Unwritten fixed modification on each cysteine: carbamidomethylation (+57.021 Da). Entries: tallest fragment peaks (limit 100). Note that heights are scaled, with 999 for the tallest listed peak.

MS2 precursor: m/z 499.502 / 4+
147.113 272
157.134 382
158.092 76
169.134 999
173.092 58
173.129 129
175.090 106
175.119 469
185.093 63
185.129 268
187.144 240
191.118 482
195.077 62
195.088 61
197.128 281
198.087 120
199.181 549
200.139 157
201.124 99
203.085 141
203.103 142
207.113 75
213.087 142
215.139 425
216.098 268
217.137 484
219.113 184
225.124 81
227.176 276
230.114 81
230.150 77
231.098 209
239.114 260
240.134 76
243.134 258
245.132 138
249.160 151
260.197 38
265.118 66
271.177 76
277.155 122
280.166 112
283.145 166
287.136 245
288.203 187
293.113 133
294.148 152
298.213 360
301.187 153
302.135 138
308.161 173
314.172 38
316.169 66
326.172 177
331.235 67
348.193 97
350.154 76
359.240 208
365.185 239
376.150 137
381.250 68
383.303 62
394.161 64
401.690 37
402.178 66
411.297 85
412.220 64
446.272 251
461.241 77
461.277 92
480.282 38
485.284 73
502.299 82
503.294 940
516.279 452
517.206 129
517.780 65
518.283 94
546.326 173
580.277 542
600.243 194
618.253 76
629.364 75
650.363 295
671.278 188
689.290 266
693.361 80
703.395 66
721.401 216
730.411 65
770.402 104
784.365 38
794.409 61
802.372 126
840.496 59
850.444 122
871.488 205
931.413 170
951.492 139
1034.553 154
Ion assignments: 175.119 -> y1+ | 288.203 -> y2+ | 359.240 -> y3+ | 446.272 -> y4+ | 503.294 -> y5+ | 650.363 -> y6+ | 721.401 -> y7+ | 850.444 -> y8+ | 951.492 -> y9+ | 239.114 -> b2+ | 402.178 -> b3+ | 517.206 -> b4+ | 618.253 -> b5+ | 689.290 -> b6+ | 802.372 -> b7+ | 401.690 -> b7++ | 931.413 -> b8+ | 158.092 -> y1-NH3+ | 271.177 -> y2-NH3+ | 485.284 -> y5-H2O+ | 703.395 -> y7-H2O+ | 600.243 -> b5-H2O+ | 671.278 -> b6-H2O+ | 784.365 -> b7-H2O+ | 198.087 -> internal GSA-H2O | 216.098 -> internal GSA | 302.135 -> internal TEA | 314.172 -> internal ALE
ID: HTYDTALEITEAFGSAIR, 0.99
Calculated monoisotopic mass: 1993.9745 Da
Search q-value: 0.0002
Precursor neutral mass: 1993.979 Da
Order taken from the database: H1-T2

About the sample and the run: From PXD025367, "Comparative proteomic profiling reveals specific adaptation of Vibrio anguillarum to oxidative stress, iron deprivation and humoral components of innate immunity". Sample details: organism: Vibrio anguillarum. Proteins were proteolysed with trypsin. Spectra from Q Exactive, fragmentation method HCD.